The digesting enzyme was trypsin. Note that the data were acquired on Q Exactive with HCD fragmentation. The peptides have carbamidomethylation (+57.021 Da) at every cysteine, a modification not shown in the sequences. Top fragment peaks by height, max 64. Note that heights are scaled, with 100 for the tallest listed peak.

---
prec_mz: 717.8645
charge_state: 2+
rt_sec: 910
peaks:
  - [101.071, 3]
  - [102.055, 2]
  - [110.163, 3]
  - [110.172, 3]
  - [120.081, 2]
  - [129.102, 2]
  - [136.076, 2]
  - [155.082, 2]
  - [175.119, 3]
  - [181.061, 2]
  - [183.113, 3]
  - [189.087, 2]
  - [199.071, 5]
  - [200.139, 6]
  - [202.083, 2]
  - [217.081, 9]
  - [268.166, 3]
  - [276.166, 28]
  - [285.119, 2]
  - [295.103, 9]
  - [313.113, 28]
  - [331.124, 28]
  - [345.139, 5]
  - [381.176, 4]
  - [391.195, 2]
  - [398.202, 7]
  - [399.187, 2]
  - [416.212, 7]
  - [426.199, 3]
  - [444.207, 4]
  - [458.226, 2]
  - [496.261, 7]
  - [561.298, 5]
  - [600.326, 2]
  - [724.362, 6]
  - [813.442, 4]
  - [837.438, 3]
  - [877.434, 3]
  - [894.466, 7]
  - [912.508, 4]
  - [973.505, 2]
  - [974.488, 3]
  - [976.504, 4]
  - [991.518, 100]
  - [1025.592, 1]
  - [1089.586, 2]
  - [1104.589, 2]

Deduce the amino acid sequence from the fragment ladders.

Precursor m/z = 717.8645, charge = 2+, neutral mass = 1433.714 Da.

Start at 19.018 (water plus a proton) and follow the y series from the C-terminus:
y1 175.119: +156.101 = R
y2 276.166: +101.047 = T
y3 391.195: +115.029 = D
y5 561.298: +170.103 = a gap (could be A + V, or G + L/I, in either order)
y6 724.362: +163.064 = Y
y7 837.438: +113.076 = L/I
y8 894.466: +57.028 = G
y9 991.518: +97.052 = P
Subtract the last y ion from the whole peptide (MH+): 443.20 = a stretch of undetermined residues

From a start of one proton (1.007), the b ions read from the N-terminal end:
b2 217.081: +216.074 = a gap (could be D + T, or E + S, in either order)
b3 331.124: +114.043 = N
b4 444.207: +113.083 = L/I

Sequence with mass gaps: [216.074 Da]NLPGLY[170.103 Da]DTR. Mass does not tell L from I, so L stands for either.

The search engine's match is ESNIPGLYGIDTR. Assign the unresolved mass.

216.074: ES, 216.075 by calculation
170.103: GI, 170.106 by calculation
Its calculated mass is 1433.715 Da, and the precursor gives 1433.714.

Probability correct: 99%
What each peak is: 175.119 y1, 276.166 y2, 391.195 y3, 561.298 y5, 724.362 y6, 837.438 y7, 894.466 y8, 991.518 y9, 496.261 y9²⁺, 217.081 b2, 331.124 b3, 444.207 b4, 877.434 y8-NH3, 973.505 y9-H2O, 974.488 y9-NH3, 199.071 b2-H2O, 313.113 b3-H2O, 426.199 b4-H2O, 102.055 a1, 189.087 a2, 416.212 a4, 155.082 internal-PG, 202.083 internal-SN, 268.166 internal-IPG, 136.076 Y immonium